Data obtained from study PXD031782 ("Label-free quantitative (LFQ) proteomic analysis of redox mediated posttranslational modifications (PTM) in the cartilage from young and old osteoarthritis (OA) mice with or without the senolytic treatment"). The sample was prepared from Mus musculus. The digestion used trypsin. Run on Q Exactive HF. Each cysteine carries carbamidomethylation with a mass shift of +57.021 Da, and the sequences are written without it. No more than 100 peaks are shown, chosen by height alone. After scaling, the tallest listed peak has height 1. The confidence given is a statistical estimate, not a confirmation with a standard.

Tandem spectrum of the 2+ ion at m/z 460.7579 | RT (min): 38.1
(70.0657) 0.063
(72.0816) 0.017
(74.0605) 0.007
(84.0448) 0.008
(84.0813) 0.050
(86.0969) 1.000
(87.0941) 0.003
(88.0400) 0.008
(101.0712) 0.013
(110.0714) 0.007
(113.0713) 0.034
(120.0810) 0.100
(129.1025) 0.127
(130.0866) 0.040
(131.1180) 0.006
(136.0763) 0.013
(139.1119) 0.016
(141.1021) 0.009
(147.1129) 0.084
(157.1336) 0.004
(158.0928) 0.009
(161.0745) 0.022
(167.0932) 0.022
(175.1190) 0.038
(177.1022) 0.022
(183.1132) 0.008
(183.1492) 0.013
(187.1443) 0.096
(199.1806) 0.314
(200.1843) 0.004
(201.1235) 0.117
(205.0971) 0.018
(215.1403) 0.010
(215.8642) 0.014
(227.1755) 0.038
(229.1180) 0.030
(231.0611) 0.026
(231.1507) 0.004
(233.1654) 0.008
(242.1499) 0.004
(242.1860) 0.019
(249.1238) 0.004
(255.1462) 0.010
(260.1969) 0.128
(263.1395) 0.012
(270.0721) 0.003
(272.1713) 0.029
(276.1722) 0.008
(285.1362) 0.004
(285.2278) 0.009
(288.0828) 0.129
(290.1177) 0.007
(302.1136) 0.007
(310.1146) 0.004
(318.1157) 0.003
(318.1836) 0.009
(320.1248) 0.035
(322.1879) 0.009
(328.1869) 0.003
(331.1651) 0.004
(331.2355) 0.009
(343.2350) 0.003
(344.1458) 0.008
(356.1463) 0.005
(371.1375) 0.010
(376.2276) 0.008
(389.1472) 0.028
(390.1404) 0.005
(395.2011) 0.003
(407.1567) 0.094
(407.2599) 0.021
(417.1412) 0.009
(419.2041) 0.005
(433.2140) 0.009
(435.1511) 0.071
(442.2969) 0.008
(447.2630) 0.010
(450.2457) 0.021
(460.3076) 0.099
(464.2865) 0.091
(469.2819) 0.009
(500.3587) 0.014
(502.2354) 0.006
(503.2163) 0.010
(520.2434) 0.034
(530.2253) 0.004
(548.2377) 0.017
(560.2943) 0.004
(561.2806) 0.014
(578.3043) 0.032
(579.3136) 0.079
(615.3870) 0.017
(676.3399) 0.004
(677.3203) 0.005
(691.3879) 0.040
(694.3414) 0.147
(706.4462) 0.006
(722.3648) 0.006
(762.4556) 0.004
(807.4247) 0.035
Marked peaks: y(1) +K at 147.1129; y(2) +L at 260.1969; y(4) +GF at 464.2865; y(5) +D at 579.3136; y(6) +D at 694.3414; y(7) +L at 807.4247; b(2) +LL at 227.1755; y(1)-H2O at 129.1025; y(1)-NH3 at 130.0866; y(2)-H2O at 242.1860; y(4)-NH3 at 447.2630; y(6)-NH3 at 677.3203; a(2) at 199.1806; int. GF-CO at 177.1022; int. LD-CO at 201.1235; int. GF at 205.0971; int. LD at 229.1180; int. DD at 231.0611; int. DDG at 288.0828; int. GFL at 318.1836; int. DGF at 320.1248; int. LDD at 344.1458; int. DDGF at 435.1511; immonium K-NH3 at 84.0813; immonium L/I at 86.0969; immonium D at 88.0400; immonium F at 120.0810; a(2) isotope at 200.1843
Potential peptides:
  LLDDGFLK: 0.99
Modified residues: none
Molecular formula: C43H69N9O13
Monoisotopic mass: 919.5015 Da
Explained intensity: 71%
Backbone bonds with an ion: 6 of 7
Protein match: Collagen alpha-1(VI) chain (Col6a1, Q04857)
Organism: Mus musculus
Measured neutral mass: 919.501 Da
Cleavage: one end was not made by the enzyme
Residues whose order the peaks leave open: G5-F6